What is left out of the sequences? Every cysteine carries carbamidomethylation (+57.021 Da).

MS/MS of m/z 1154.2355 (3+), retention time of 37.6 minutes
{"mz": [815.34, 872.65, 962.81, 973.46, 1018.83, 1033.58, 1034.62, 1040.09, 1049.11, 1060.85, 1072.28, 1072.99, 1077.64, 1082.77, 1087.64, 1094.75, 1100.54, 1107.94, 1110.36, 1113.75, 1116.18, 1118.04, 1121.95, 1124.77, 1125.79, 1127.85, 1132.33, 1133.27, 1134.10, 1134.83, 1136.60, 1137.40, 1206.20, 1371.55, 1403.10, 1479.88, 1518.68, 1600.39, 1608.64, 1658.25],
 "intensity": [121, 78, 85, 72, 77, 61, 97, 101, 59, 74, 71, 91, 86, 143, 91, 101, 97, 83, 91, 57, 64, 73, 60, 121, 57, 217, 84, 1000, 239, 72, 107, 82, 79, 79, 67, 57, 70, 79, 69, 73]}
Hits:
- SEQQTM(ox)SELKQQALVDINEANDERALQEVK [good, 90%]
Modifications: oxidation on M6
Molecular formula: C142H238N42O56S
Mass error: +1.7 ppm
Explained intensity: 33%
Backbone bonds with an ion: 6 of 29
Neutral mass: 3459.685 Da
Stretches of unproven order: S1-L9, K10-V15, N18-N21, D22-L26, Q27-K30
Labelled peaks: 815.34 = y14++ | 872.65 = y15++ | 973.46 = b17++ | 1087.64 = y9 | 1133.27 = y20-H2O++ | 1206.20 = y21++ | 1479.88 = b26++

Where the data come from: The sample was taken from Staphylococcus aureus. Sample details: genotype: srtA deletion; treatment: albumin bait; extract: albumin pull-down. The proteins had been digested by trypsin. Note that the data were acquired on LTQ Orbitrap Elite with CID fragmentation. Fragment masses are of low resolution, good to about 0.5 m/z.